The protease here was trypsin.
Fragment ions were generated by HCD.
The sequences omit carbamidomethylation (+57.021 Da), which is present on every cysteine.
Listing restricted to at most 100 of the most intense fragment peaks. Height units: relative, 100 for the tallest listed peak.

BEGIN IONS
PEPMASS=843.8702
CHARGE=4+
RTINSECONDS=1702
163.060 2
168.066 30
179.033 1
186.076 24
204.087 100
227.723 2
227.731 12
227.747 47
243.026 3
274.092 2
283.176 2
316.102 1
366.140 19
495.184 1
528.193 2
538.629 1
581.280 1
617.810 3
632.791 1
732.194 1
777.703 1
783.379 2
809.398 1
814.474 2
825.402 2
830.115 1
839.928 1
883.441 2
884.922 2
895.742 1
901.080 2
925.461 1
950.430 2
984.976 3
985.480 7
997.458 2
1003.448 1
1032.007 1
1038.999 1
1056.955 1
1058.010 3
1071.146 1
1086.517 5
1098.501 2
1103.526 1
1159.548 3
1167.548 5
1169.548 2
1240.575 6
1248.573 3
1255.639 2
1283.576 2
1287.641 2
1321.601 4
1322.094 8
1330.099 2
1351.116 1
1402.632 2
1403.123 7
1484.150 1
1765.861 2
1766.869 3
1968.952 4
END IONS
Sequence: ISPGKN(+1606.59)ATGMEVGWYR
Est. probability: 90%
Modified residues: an N-glycan of composition HexNAc4Hex4Fuc1 on N6 | Elemental formula: C140H222N26O67S | Precursor mass error: +1.0 ppm | Intensity explained: 61% | Bond coverage: 8 of 15 | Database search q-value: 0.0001 | Neutral mass: 3371.452 Da | Residues the ladder does not order: I1-S2, P3-K5, G9-M10, G13-R16
Fragment annotation:
ion	m/z
y4	581.280
y6 +EV	809.398
y8 +GM	997.458
y9 +T	1098.501
y10 +A	1169.548
y11 +N	1283.576
y14 2+ +PGK	783.379
b11	1086.517
HexNAc-2H2O oxonium	168.066
HexNAc-H2O oxonium	186.076
HexNAc oxonium	204.087
HexHexNAc oxonium	366.140
Hex2HexNAc oxonium	528.193
Y0 2+	883.441
Y1 2+	984.976
Y1+Fuc 2+	1058.010
Y2+Fuc 2+	1159.548
Y3 2+	1167.548
Y4 2+	1248.573
Y0	1765.861
Y1	1968.952
internal-PGK	283.176
Y0 isotope	1766.869